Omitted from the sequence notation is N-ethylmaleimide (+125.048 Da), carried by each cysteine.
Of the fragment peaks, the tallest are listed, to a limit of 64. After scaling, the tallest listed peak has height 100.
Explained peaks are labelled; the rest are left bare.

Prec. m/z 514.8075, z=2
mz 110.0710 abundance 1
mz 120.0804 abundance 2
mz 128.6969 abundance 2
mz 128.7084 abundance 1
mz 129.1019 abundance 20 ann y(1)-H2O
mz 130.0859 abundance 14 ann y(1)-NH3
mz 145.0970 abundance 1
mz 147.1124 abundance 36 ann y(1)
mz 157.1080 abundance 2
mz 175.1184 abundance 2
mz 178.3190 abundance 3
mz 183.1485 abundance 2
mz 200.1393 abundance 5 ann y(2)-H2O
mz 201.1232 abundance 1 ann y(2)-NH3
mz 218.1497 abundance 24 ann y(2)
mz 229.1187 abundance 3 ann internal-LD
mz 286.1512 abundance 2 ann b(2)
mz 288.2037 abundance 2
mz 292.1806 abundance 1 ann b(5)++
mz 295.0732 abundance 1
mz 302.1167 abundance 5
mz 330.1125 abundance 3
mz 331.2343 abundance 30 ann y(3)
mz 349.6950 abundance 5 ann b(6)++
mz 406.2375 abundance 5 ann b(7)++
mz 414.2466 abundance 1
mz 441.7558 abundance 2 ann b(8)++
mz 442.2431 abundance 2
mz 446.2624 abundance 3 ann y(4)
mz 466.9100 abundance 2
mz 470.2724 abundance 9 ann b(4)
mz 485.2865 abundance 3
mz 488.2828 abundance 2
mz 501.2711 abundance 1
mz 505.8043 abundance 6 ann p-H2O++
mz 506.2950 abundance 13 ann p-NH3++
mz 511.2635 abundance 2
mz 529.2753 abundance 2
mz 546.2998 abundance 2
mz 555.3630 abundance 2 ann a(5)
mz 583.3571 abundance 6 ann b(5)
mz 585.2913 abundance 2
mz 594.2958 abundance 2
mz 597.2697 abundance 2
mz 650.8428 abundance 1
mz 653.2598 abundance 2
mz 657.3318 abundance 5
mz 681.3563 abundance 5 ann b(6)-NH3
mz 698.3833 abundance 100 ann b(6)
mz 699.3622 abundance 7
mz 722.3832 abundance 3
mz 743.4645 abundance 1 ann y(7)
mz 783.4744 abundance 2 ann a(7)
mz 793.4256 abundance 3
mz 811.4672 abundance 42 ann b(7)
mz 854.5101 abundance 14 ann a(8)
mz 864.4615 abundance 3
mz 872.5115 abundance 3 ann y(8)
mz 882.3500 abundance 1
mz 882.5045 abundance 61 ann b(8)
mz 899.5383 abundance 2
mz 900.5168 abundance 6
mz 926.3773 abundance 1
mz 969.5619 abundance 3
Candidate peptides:
1. REAILDLAK (almost certain)
Monoisotopic mass: 1027.6026 Da; Mass error: -2.1 ppm; Explained intensity: 82%; Backbone bonds with an ion: 7 of 8; Order taken from the database: A3-I4

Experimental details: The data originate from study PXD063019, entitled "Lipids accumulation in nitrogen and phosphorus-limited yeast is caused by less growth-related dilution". The study covers Yarrowia lipolytica and Rhodotorula toruloides. Conditions of this sample: strain: IFO0880; material: cells; method: label-free data-dependent acquisition, Orbitrap Fusion Lumos. Proteolysis: trypsin. Fragmentation method: HCD.